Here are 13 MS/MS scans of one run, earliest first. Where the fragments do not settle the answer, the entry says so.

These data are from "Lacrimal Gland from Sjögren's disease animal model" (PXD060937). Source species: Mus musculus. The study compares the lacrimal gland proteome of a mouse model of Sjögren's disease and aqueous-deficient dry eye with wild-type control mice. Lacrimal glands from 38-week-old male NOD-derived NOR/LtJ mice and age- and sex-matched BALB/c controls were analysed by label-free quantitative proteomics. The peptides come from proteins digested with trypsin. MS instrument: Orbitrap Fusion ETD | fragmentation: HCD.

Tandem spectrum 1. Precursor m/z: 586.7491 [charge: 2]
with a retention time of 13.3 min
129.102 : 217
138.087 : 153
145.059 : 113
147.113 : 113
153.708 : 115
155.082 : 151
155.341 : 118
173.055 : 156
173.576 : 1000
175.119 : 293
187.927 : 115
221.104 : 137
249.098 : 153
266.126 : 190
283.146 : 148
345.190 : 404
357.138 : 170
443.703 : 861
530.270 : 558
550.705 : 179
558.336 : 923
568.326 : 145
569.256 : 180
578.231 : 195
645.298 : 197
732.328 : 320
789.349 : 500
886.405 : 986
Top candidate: DGNPGSDGQP[Oxidation]GR (favoured)
Neutral mass: 1171.484 Da
Identified fragments:
ion	m/z
y1	175.119
y3	345.190
y5	530.270
y6	645.298
y7	732.328
y8	789.349
y9	886.405
y9²⁺	443.703
b2	173.055
a2	145.059
parent-NH3²⁺	578.231
internal PG	155.082
internal PGSD	357.138

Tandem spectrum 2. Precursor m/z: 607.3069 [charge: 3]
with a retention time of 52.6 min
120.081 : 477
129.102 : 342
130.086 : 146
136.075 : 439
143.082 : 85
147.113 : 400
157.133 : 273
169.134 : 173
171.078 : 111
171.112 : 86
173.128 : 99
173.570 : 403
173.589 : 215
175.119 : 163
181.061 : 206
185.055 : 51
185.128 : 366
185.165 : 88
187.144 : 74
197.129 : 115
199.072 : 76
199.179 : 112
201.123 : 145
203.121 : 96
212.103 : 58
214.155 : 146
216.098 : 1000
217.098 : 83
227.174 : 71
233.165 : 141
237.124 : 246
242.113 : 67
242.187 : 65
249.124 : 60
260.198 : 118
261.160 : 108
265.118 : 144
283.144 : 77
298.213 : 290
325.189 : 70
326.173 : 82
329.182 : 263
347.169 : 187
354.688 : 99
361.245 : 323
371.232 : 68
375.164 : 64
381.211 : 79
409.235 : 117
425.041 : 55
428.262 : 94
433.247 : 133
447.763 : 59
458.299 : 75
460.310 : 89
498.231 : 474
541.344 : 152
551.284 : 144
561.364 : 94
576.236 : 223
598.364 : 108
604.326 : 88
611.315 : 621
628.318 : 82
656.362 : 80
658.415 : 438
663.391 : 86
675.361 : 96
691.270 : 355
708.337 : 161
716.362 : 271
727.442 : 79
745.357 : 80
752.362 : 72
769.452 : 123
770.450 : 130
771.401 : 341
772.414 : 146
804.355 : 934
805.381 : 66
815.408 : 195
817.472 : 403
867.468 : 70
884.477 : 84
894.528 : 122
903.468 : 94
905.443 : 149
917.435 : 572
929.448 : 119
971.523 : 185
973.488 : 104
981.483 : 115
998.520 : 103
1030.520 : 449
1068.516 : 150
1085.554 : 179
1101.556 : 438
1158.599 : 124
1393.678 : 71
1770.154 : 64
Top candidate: SQIFSTASDN[Ammonia-loss]QPTVTIK (uncertain); or SQIFSTASDNQ[Ammonia-loss]PTVTIK (outside chance)
The site of the modification is ambiguous.
Neutral mass: 1818.899 Da
Identified fragments for the leading candidate:
ion	m/z
y1	147.113
y2	260.198
y3	361.245
y4	460.310
y5	561.364
y6	658.415
y9	998.520
y10	1085.554
b2	216.098
b3	329.182
y1-H2O	129.102
y1-NH3	130.086
y2-H2O	242.187
y7-NH3	769.452
y8-H2O²⁺	433.247
y9-NH3	981.483
y10-NH3	1068.516
b2-NH3	199.072
b8-NH3	805.381
immonium F	120.081

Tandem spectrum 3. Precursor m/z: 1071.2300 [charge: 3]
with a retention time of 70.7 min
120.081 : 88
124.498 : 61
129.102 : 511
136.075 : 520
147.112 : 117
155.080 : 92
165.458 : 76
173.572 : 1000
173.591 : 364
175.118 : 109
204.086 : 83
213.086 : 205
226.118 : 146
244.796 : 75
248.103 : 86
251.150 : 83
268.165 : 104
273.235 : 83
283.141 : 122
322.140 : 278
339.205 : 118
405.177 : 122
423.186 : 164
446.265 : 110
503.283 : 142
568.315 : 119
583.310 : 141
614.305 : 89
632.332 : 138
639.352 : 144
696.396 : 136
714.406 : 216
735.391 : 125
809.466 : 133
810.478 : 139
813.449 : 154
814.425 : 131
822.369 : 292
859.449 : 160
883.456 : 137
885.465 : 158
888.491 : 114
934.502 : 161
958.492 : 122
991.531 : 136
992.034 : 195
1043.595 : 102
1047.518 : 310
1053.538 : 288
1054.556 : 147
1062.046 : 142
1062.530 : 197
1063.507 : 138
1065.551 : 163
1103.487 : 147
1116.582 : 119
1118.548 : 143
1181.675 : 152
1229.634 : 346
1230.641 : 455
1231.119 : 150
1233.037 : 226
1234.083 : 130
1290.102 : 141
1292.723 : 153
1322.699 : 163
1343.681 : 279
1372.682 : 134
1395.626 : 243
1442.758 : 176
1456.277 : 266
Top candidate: GDKPGLAIGGNIQ[Deamidated]APHLEVNPSSVNIEGLEGK (uncertain); or GDKPGLAIGGNIQAPHLEVNPSSVNIEGLEGK with an M+1 precursor (outside chance); or GDKPGLAIGGN[Deamidated]IQAPHLEVNPSSVNIEGLEGK (outside chance)
Neutral mass: 3210.668 Da
Identified fragments for the leading candidate:
ion	m/z
y1	147.112
y4	446.265
y5	503.283
y6	632.332
y8	859.449
y12	1229.634
y13	1343.681
y14	1442.758
y21²⁺	1116.582
y24²⁺	1230.641
y26²⁺	1322.699
y29²⁺	1456.277
b6	568.315
b7	639.352
b9	809.466
b18²⁺	885.465
b20²⁺	992.034
y1-H2O	129.102
y6-H2O	614.305
b3-H2O	283.141
b8-NH3	735.391
parent-NH3³⁺	1065.551
internal PGLA	339.205

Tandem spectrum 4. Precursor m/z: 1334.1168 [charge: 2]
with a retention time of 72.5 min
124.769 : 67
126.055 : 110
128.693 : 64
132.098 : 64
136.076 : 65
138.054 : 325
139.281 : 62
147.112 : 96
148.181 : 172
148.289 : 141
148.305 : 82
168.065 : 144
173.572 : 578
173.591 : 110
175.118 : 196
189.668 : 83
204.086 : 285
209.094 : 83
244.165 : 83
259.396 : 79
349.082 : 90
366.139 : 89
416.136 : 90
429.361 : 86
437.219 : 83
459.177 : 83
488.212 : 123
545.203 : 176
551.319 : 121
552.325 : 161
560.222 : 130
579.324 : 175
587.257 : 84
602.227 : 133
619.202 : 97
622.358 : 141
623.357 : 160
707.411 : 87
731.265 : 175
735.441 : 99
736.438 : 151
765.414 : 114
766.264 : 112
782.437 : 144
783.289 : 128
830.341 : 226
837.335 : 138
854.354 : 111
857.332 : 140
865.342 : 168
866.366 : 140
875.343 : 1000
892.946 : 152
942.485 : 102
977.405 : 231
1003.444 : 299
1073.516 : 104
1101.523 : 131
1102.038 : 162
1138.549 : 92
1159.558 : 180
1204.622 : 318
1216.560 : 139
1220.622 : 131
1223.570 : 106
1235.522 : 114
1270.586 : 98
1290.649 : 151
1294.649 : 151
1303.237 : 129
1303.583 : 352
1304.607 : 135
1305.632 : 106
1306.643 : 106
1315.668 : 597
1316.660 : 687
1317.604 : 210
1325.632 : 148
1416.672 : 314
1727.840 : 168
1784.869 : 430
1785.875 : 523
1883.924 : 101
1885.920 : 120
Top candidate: GYEN[Deamidated]GNFVGPTIISNVKPSMTC[Methylthio]YK with an M+1 precursor (favoured); or GYENGN[Deamidated]FVGPTIISNVKPSMTC[Methylthio]YK with an M+1 precursor (outside chance)
From protein: Methylmalonate-semialdehyde/malonate-semialdehyde dehydrogenase [acylating], mitochondrial (Aldh6a1, Q9EQ20); Location: 392-415; Neutral mass: 2666.219 Da (M+1 peak)
Identified fragments for the leading candidate:
ion	m/z
y1	147.112
y3	459.177
y4	560.222
y7	875.343
y8	1003.444
y10	1216.560
y11	1303.583
y12	1416.672
y15	1727.840
y16	1784.869
y16²⁺	892.946
y17	1883.924
y17²⁺	942.485
y20²⁺	1101.523
y22²⁺	1223.570
b7	783.289
y7-H2O	857.332
b6-NH3	619.202
b7-NH3	766.264
b8-NH3	865.342
immonium Y	136.076
y16 13C	1785.875

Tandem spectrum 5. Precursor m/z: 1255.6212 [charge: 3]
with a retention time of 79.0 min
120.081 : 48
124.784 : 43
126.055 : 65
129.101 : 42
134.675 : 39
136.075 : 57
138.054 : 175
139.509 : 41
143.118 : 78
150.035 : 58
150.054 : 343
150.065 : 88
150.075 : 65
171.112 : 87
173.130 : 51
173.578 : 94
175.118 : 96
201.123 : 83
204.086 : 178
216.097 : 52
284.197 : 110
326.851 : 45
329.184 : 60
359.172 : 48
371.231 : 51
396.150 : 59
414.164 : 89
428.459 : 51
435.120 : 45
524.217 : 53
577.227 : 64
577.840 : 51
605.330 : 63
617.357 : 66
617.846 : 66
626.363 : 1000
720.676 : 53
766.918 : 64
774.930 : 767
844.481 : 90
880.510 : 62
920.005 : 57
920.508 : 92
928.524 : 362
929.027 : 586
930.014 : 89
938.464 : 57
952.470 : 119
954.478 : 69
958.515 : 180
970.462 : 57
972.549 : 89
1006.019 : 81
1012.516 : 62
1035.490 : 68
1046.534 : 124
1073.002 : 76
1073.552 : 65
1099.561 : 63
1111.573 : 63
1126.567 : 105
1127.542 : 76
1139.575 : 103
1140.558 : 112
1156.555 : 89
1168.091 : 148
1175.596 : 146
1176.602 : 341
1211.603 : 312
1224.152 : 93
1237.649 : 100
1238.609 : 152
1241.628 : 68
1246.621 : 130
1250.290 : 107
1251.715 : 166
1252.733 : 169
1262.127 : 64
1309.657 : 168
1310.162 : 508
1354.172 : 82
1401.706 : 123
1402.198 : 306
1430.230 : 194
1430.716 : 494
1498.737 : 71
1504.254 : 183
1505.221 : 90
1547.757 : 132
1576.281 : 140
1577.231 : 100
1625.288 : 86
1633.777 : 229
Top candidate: GLLSQN[Deamidated]GSFGPSPVSGGEC[Methylthio]SPPLPAEPPGRPLSATLSR with an M+1 precursor (favoured); or GLLSQNGSFGPSPVSGGEC[Methylthio]SPPLPAEPPGRPLSATLSR with an M+2 precursor (outside chance)
Deamidation and a 13C precursor both add about 1 Da.
From protein: Transport and Golgi organization protein 1 homolog (Mia3, Q8BI84); Location: 1686-1723; Neutral mass: 3763.842 Da (M+1 peak)
Identified fragments for the leading candidate:
ion	m/z
y1	175.118
y8	844.481
y11²⁺	577.840
y12	1251.715
y12²⁺	626.363
y15²⁺	774.930
y18²⁺	928.524
y20²⁺	1046.534
y22²⁺	1139.575
y23²⁺	1168.091
y24²⁺	1211.603
y26²⁺	1309.657
y28²⁺	1401.706
y29²⁺	1430.230
b2	171.112
b3	284.197
b4	371.231
y12-H2O²⁺	617.357
y12-NH3²⁺	617.846
y18-NH3²⁺	920.005
a2	143.118
internal LSQ	329.184
internal PPLPAE	605.330
immonium F	120.081
y18-NH3²⁺ 13C	920.508
y18²⁺ 13C	929.027
y26²⁺ 13C	1310.162
y28²⁺ 13C	1402.198

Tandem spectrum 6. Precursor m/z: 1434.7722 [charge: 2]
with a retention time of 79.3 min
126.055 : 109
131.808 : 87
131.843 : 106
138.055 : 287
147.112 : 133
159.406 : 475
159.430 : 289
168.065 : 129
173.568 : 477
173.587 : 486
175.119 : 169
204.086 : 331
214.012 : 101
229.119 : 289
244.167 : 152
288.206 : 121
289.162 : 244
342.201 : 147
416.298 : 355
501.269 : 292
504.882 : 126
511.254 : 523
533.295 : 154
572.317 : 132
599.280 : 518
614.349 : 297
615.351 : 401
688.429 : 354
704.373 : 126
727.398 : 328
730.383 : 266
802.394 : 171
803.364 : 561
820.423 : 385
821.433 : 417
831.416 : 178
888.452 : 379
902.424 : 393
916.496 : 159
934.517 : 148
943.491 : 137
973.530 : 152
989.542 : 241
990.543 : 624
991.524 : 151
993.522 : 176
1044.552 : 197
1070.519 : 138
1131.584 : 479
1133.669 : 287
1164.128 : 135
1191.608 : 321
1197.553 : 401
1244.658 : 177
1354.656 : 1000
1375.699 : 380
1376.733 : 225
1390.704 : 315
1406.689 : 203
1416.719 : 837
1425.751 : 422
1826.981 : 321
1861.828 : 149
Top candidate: EVILSGGAINSPQLLMLSGVGNADDLRK with an M+1 precursor (probable)
Calculated mass: 2866.5222 Da; Intensity explained: 20%; Backbone bonds with an ion: 11 of 27; From protein: Choline dehydrogenase, mitochondrial (Chdh, Q8BJ64); Location: 293-320; Neutral mass: 2867.530 Da (M+1 peak); Residues the ladder does not order: E1-V2, L4-A8, I9-S11, P12-L15, G19-V20, G21-D25, L26-R27
Identified fragments:
ion	m/z
y1	147.112
y3	416.298
y8	888.452
y10	1044.552
y11	1131.584
y12	1244.658
y13	1375.699
y17	1826.981
b2	229.119
b3	342.201
b8	727.398
parent-NH3²⁺	1425.751

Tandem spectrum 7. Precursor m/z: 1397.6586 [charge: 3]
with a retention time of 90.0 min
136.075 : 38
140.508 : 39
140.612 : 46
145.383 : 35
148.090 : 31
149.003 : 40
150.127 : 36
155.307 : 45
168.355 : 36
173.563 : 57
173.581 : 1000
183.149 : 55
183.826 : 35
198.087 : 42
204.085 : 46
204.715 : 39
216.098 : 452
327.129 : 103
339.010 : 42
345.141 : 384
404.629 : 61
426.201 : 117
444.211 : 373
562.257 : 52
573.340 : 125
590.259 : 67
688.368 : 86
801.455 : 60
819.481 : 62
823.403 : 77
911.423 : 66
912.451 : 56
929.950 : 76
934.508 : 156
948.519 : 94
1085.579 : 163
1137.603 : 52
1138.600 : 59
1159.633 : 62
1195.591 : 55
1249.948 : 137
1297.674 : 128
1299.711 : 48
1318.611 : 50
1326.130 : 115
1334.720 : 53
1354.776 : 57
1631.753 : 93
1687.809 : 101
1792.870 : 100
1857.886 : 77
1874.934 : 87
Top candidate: NTEVYPILSSALHDPQ[Deamidated]YFEQPDSFNPDHFLDANGALK (uncertain); or NTEVYPILSSALHDPQYFEQ[Deamidated]PDSFNPDHFLDANGALK (outside chance)
The site of the modification is ambiguous.
Neutral mass: 4189.954 Da
Identified fragments for the leading candidate:
ion	m/z
y6	573.340
y7	688.368
y8	801.455
y9	948.519
y10	1085.579
y12	1297.674
y15²⁺	823.403
y17	1857.886
y23²⁺	1326.130
y30²⁺	1687.809
y32²⁺	1792.870
b2	216.098
b3	345.141
b4	444.211
b2-H2O	198.087
b3-H2O	327.129
b4-H2O	426.201
b5-NH3	590.259
immonium Y	136.075

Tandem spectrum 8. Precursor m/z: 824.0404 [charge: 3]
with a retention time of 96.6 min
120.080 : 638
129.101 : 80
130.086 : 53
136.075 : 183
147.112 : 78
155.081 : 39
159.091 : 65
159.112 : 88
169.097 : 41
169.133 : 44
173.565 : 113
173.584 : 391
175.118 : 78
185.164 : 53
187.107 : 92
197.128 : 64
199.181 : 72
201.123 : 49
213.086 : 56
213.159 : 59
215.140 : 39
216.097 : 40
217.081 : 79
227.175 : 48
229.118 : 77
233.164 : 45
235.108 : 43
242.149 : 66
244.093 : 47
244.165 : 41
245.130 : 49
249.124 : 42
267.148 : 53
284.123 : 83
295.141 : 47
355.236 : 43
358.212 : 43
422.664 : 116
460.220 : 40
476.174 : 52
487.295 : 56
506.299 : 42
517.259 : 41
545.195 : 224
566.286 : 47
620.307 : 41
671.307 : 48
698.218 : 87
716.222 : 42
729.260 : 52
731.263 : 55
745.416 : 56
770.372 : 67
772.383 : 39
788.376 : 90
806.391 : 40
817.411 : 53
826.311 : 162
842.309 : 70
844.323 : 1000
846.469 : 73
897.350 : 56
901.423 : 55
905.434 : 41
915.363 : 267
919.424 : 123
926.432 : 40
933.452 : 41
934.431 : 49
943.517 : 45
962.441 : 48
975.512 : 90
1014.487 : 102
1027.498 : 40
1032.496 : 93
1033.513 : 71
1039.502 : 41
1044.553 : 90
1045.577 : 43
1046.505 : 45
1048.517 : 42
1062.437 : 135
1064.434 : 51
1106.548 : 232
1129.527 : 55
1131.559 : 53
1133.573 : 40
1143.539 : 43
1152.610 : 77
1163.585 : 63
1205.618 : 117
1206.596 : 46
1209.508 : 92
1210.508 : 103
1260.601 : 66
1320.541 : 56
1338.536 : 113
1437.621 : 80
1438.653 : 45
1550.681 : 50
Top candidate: not identified
Neutral mass: 2469.099 Da

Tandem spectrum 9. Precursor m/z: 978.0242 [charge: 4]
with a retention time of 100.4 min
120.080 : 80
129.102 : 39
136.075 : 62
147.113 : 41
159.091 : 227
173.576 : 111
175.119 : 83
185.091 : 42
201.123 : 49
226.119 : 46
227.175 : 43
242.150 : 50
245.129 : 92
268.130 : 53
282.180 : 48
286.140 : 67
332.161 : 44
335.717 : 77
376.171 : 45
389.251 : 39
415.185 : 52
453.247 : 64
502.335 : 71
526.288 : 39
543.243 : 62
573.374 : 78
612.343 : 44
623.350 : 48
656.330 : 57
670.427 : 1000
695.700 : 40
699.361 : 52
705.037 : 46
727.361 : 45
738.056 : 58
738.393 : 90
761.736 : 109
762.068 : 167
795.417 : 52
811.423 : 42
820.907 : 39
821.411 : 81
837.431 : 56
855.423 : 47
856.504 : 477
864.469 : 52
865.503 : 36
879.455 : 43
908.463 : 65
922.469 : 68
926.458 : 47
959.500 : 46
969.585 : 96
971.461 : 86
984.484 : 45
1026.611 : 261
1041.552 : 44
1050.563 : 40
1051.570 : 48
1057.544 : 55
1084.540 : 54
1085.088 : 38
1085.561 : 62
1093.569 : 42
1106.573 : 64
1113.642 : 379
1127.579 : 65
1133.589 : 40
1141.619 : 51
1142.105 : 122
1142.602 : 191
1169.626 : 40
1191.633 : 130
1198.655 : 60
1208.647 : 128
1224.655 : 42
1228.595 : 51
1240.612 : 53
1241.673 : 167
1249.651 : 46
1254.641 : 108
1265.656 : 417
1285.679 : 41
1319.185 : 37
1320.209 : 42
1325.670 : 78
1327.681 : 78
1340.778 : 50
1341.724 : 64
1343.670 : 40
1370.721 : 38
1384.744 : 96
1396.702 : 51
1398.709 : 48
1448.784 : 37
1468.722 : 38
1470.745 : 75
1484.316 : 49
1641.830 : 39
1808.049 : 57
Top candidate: GDIPSTEQLAQEMLIISHHPSLVAVQSGLWPALLTR with an M+1 precursor (favoured); or GDIPSTEQ[Deamidated]LAQEMLIISHHPSLVAVQSGLWPALLTR (outside chance)
Deamidation and a 13C precursor both add about 1 Da.
From protein: Stalled ribosome sensor GCN1 (Gcn1, E9PVA8); Location: 658-693; Neutral mass: 3908.068 Da (M+1 peak)
Identified fragments for the leading candidate:
ion	m/z
y1	175.119
y3	389.251
y4	502.335
y5	573.374
y6	670.427
y6²⁺	335.717
y7	856.504
y8	969.585
y9	1026.611
y10	1113.642
y12	1340.778
y17	1808.049
y26²⁺	1448.784
y27²⁺	1484.316
b3	286.140
y11-H2O²⁺	612.343
b3-H2O	268.130
b25-NH3²⁺	1325.670
internal PS	185.091
internal IS	201.123
internal LI	227.175
internal QL	242.150
internal PAL	282.180
internal PSTE	415.185
internal PSTEQ	543.243
internal PSTEQL	656.330
immonium W	159.091

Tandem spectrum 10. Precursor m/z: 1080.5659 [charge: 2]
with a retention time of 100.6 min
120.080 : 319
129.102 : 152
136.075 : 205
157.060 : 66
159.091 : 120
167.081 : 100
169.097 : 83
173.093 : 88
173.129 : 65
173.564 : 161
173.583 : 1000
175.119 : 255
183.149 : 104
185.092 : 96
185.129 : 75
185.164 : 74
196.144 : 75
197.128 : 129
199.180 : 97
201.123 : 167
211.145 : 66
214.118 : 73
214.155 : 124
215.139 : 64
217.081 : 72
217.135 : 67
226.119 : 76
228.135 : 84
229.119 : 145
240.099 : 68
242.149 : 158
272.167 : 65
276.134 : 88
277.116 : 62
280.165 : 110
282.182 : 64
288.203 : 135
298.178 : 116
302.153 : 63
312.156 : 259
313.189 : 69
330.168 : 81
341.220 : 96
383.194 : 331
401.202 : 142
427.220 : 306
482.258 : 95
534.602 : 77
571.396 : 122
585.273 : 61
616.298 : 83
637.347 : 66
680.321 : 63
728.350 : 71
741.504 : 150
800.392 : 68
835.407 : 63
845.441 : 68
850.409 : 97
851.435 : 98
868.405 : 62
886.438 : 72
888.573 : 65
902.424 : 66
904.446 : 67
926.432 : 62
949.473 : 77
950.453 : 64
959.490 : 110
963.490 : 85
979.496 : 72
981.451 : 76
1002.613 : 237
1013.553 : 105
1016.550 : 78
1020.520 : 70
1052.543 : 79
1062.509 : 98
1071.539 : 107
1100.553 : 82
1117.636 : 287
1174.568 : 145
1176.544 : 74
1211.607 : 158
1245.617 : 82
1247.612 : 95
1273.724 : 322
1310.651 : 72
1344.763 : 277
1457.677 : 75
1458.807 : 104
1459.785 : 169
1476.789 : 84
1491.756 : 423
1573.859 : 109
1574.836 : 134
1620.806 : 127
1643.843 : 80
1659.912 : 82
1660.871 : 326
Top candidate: DLTAVSNN[Deamidated]AGVDNFGLGLLLR (favoured); or DLTAVSN[Deamidated]NAGVDNFGLGLLLR (outside chance)
The site of the modification is ambiguous.
From protein: Succinyl-CoA:3-ketoacid coenzyme A transferase 1, mitochondrial (Oxct1, Q9D0K2); Location: 84-104; Neutral mass: 2159.117 Da
Identified fragments for the leading candidate:
ion	m/z
y1	175.119
y2	288.203
y5	571.396
y7	741.504
y8	888.573
y9	1002.613
y10	1117.636
y12	1273.724
y13	1344.763
y14	1459.785
y15	1573.859
y16	1660.871
b2	229.119
b3	330.168
b4	401.202
y16-NH3	1643.843
b3-H2O	312.156
b4-H2O	383.194
b5-H2O	482.258
b10-H2O	926.432
a2	201.123
internal AGV	228.135
internal GLGL	341.220
immonium F	120.080

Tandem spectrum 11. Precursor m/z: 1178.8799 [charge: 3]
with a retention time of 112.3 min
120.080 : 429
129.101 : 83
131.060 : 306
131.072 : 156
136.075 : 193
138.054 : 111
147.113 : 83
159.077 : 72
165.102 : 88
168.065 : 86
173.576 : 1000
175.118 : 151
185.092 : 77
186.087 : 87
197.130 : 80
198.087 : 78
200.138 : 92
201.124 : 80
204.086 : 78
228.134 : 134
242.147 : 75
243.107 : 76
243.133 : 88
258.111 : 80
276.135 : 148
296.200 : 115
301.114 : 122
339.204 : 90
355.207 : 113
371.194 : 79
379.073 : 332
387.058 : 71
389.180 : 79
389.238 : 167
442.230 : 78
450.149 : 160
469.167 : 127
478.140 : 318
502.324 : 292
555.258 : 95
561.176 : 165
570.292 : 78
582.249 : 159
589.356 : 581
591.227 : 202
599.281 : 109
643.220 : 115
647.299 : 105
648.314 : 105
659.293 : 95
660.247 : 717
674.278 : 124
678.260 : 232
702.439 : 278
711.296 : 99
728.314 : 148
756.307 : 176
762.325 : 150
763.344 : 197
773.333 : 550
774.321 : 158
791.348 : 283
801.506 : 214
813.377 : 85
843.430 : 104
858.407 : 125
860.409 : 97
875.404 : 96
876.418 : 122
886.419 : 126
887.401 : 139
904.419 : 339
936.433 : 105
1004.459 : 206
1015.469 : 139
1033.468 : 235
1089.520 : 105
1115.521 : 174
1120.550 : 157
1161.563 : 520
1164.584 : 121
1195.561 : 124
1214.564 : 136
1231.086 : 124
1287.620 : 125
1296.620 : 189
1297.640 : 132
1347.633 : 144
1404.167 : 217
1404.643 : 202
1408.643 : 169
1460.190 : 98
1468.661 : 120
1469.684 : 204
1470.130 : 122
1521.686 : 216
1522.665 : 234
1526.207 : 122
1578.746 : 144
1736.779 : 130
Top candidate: GGAGENLENTMAAFQ[Deamidated]HAVTIGTDMLELDC[Methylthio]HITK (outside chance); or GGAGENLENTMAAFQHAVTIGTDMLELDC[Methylthio]HITK with an M+1 precursor (outside chance)
Deamidation and a 13C precursor both add about 1 Da.
Neutral mass: 3533.618 Da
Identified fragments for the leading candidate:
ion	m/z
y1	147.113
y5	647.299
y6	762.325
y7	875.404
y8	1004.459
y13	1521.686
y21²⁺	1195.561
y22²⁺	1231.086
y23²⁺	1296.620
y25²⁺	1404.167
y26²⁺	1468.661
b3	186.087
b4	243.107
b7	599.281
b8	728.314
y1-H2O	129.101
y23-H2O²⁺	1287.620
b6-NH3	469.167
b7-NH3	582.249
b8-NH3	711.296
immonium F	120.080

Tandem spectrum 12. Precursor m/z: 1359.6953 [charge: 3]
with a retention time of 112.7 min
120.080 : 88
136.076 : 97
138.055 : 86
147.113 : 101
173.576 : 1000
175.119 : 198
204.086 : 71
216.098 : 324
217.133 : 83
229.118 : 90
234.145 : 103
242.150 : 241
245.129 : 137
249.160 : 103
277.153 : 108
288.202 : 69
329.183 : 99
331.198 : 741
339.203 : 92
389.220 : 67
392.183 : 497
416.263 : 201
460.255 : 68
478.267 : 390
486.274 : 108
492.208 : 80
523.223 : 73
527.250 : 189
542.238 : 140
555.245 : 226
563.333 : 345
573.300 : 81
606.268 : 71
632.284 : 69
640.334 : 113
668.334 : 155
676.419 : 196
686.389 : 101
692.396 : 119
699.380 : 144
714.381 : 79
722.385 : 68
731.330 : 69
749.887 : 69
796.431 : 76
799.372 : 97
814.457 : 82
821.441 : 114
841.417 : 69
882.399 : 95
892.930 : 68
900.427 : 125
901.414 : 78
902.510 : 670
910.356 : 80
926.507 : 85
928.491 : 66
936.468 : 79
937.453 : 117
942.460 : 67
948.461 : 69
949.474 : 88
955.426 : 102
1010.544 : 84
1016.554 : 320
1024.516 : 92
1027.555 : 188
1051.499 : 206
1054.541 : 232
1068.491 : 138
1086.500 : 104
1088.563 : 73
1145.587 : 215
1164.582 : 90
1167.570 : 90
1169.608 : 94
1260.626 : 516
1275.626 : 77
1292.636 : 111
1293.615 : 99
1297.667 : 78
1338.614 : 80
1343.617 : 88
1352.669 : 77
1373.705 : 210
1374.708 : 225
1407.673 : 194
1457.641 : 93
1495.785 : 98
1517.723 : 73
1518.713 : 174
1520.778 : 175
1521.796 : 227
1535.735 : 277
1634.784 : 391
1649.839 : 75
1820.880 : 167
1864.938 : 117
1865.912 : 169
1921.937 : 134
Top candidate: TNIPFLQNVLNNQQFLAGTVDTQFIDENPELFQLR (secure)
Calculated mass: 4076.0643 Da; Intensity explained: 35%; Backbone bonds with an ion: 19 of 34; Neutral mass: 4076.064 Da; Residues the ladder does not order: T1-N2, P4-F5, L10-V20, D21-Q23, P29-E30
Identified fragments:
ion	m/z
y1	175.119
y2	288.202
y3	416.263
y4	563.333
y5	676.419
y7	902.510
y8	1016.554
y9	1145.587
y10	1260.626
y11	1373.705
y12	1520.778
y15	1864.938
b2	216.098
b3	329.183
b5	573.300
b6	686.389
b7	814.457
b8	928.491
b9	1027.555
y17-NH3²⁺	1024.516
b7-H2O	796.431
b9-NH3	1010.544
internal LAG	242.150
internal FLQ	389.220
internal QFLA	460.255
internal PFLQ	486.274
internal DTQF	492.208
internal PFLQNV	699.380
immonium F	120.080
y11 13C	1374.708

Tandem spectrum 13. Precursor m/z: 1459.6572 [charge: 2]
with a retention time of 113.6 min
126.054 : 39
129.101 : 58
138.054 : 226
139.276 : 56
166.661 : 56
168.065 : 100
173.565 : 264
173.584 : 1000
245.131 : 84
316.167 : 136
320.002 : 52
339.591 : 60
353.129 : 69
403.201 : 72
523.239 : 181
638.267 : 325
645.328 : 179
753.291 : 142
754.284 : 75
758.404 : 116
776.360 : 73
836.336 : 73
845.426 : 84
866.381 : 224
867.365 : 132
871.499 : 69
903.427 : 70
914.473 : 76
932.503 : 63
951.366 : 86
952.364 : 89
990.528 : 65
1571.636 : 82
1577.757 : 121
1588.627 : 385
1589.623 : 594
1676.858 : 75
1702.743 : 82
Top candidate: VADSSPFASELLIPDDC[Methylthio]FVLDN[Deamidated]GLC[Methylthio]GK (uncertain)
Neutral mass: 2917.300 Da
Identified fragments:
ion	m/z
y3	353.129
y5	523.239
y6	638.267
y7	753.291
y8	866.381
y14	1588.627
internal PFA	316.167
internal SPFA	403.201
internal PFASEL	645.328
y14 13C	1589.623